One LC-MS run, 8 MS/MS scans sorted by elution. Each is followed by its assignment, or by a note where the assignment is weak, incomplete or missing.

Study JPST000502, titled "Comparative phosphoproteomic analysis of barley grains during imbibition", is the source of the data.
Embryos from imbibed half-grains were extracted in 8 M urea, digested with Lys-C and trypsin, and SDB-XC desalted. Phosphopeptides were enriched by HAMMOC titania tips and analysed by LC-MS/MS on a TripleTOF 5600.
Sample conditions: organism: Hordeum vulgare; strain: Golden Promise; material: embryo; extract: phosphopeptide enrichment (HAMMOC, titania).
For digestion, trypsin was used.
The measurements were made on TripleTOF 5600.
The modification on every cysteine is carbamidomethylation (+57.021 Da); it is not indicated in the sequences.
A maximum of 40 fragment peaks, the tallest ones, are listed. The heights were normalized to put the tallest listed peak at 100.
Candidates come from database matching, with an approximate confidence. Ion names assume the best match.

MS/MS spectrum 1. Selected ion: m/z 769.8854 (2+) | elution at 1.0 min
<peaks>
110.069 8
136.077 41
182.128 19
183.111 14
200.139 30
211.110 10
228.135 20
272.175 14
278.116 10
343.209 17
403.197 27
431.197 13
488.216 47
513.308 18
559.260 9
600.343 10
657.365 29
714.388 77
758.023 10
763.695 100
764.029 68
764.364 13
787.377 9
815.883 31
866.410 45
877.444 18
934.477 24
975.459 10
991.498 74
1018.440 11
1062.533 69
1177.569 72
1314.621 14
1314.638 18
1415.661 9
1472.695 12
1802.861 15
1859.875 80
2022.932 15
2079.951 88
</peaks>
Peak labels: 877.444 b8, 764.364 b7, 110.069 imm(H)
Possible peptides: {"NNLEHGVIEPAMSK": 0.35, "NLNEHGVIEPAMSK": 0.25}

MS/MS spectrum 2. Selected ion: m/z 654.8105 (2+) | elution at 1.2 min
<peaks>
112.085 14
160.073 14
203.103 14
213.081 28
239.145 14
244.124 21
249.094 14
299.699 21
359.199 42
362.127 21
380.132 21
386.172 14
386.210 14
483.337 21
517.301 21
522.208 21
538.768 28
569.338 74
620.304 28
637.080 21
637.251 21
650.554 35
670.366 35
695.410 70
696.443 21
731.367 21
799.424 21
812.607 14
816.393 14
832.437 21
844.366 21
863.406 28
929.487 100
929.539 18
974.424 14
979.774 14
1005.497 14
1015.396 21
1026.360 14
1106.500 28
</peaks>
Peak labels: 929.487 y8, 538.768 y9(2+), 517.301 y4, 362.127 b3-H2O, 380.132 b3, 832.437 y7, 386.210 y3-H2O
Possible peptides: {"MTM[Oxidation]PTDVIEQK": 0.70, "M[Oxidation]TMPTDVIEQK": 0.20}

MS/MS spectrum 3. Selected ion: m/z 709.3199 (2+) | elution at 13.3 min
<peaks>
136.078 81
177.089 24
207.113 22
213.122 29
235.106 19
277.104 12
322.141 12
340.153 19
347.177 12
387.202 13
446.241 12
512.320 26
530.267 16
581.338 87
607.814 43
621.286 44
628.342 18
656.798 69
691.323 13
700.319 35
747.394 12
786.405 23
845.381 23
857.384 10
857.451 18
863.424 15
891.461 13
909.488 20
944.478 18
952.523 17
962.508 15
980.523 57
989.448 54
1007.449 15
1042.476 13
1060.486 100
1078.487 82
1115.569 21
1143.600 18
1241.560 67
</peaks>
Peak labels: 1060.486 b10-H2O, 581.338 b5-H3PO4, 1078.487 b10, 136.078 imm(Y), 656.798 b12(2+), 1241.560 b11, 980.523 b10-H3PO4, 989.448 b9-H2O, 621.286 b11(2+), 607.814 b12-H3PO4(2+), 700.319 precursor-H2O(2+), 512.320 b4, 177.089 y2, 845.381 b7-H2O, 207.113 internal AY-CO, 909.488 b9-H3PO4, 235.106 internal AY, 340.153 y3, 1143.600 b11-H3PO4, 1007.449 b9, 322.141 y3-H2O
Possible peptides: {"RLLES[Phospho]PSGSAYAS": 0.95}
Calculated mass: 1416.6286 Da
Explained intensity: 76%
Bond coverage: 5 of 12

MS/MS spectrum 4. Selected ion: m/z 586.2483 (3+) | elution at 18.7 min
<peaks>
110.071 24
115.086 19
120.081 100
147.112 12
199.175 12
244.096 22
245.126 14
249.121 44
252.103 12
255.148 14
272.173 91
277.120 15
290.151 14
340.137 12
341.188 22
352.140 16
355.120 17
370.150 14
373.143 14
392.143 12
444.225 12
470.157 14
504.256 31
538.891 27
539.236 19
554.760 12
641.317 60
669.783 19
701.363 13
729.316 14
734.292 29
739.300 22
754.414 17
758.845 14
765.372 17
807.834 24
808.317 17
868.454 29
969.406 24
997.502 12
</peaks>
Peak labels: 120.081 imm(F), 272.173 y2, 641.317 y5-H3PO4, 504.256 y4-H3PO4, 868.454 y7-H3PO4, 734.292 y11(2+), 538.891 y12(3+), 110.071 imm(H), 807.834 y12(2+), 341.188 y3-H3PO4, 739.300 y5, 115.086 a2, 539.236 y8-H2O(2+), 669.783 y10(2+), 754.414 y6-H3PO4, 277.120 internal FE, 255.148 y2-NH3, 758.845 y12-H3PO4(2+), 290.151 b3, 370.150 y5(2+), 997.502 y8-H3PO4
Possible peptides: {"AAFEDQENIHYS[Phospho]PR": 0.99}
Calculated mass: 1755.7254 Da
Explained intensity: 67%
Bond coverage: 5 of 13

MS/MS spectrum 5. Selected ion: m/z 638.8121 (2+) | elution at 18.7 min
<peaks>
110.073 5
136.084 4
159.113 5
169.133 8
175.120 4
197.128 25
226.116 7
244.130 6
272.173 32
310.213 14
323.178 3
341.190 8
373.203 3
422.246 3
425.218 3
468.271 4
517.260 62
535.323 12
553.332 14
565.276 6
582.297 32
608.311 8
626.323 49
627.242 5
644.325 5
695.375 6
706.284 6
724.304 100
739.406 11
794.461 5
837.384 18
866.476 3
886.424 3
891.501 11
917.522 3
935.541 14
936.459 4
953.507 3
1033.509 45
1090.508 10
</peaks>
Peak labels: 724.304 y6, 517.260 y9(2+), 626.323 y6-H3PO4, 1033.509 y9, 272.173 y2, 197.128 internal VP, 837.384 y7, 310.213 internal PVI, 553.332 b6, 935.541 y9-H3PO4, 535.323 b6-H2O, 739.406 y7-H3PO4, 341.190 y3-H3PO4, 169.133 internal VP-CO, 226.116 b3-H2O, 244.130 b3, 706.284 y6-H2O, 627.242 y5, 175.120 y1, 936.459 y8, 468.271 y9-H3PO4(2+), 422.246 b5-H2O, 323.178 b4-H2O
Possible peptides: {"GSVPVIPSTS[Phospho]PR": 0.75, "GSVPVIPS[Phospho]TSPR": 0.05, "GSVPVIPST[Phospho]SPR": 0.05}

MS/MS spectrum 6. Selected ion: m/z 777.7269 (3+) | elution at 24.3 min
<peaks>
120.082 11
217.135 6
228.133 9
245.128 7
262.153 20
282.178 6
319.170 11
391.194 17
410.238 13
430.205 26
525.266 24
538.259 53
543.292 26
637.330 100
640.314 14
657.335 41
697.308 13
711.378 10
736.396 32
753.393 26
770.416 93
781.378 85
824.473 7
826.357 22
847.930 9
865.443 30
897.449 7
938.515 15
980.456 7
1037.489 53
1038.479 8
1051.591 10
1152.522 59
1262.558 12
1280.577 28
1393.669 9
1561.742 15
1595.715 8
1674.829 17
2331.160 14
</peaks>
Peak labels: 637.330 y5, 770.416 b7, 781.378 y14(2+), 1152.522 y10, 1037.489 y9, 538.259 y4, 657.335 b6, 736.396 y6, 865.443 y7, 1280.577 y11, 430.205 internal PFGQ, 543.292 internal PFGQI, 753.393 b7-NH3, 525.266 internal PALQD, 262.153 y2, 391.194 y3, 1674.829 y15, 938.515 b9, 1561.742 y14, 2331.160 precursor, 640.314 b6-NH3, 410.238 internal QIPA, 1262.558 y11-H2O, 120.082 imm(F), 319.170 y5(2+), 1051.591 b10, 228.133 b2, 1393.669 y12, 245.128 y2-NH3, 980.456 y8
Possible peptides: {"LNPFGQIPALQDGDEVVFESR": 0.99}
Calculated mass: 2330.1543 Da
Explained intensity: 90%
Bond coverage: 14 of 20

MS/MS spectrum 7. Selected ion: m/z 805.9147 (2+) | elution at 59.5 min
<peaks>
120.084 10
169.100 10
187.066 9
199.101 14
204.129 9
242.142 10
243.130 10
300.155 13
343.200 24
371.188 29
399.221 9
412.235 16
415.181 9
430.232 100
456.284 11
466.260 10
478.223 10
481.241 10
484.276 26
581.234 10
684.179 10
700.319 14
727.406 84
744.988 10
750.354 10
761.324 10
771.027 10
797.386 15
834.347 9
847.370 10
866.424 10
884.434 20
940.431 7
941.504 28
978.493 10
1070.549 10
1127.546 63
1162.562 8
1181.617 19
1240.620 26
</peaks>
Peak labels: 430.232 y4, 727.406 y7, 1127.546 y11, 371.188 b4, 941.504 y9, 484.276 b5, 1240.620 y12, 343.200 a4, 884.434 b9, 1181.617 b12, 300.155 internal GEL, 456.284 a5, 466.260 b5-H2O, 866.424 b9-H2O, 1070.549 y10, 415.181 internal LGED
Possible peptides: {"LAGELGEDVPSLPEGK": 0.90}
Calculated mass: 1609.8199 Da
Explained intensity: 66%
Bond coverage: 6 of 15

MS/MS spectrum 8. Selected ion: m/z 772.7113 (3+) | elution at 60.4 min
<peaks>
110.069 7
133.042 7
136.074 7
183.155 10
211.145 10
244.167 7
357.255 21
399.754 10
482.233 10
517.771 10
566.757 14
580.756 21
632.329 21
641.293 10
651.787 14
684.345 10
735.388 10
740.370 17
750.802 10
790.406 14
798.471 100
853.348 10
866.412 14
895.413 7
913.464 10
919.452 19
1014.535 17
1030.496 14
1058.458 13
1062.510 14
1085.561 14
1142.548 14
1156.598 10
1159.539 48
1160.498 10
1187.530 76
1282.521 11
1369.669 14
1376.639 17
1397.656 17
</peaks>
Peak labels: 798.471 y8, 357.255 y3, 740.370 b7, 1014.535 y10, 866.412 b9-H3PO4, 1062.510 b11-H3PO4, 641.293 b6, 1156.598 y12, 1160.498 b11, 244.167 y2
Possible peptides: {"DPSVNQVGS[Phospho]PVAASEPSGSILPK": 0.90}
Calculated mass: 2315.1046 Da
Explained intensity: 32%
Bond coverage: 7 of 22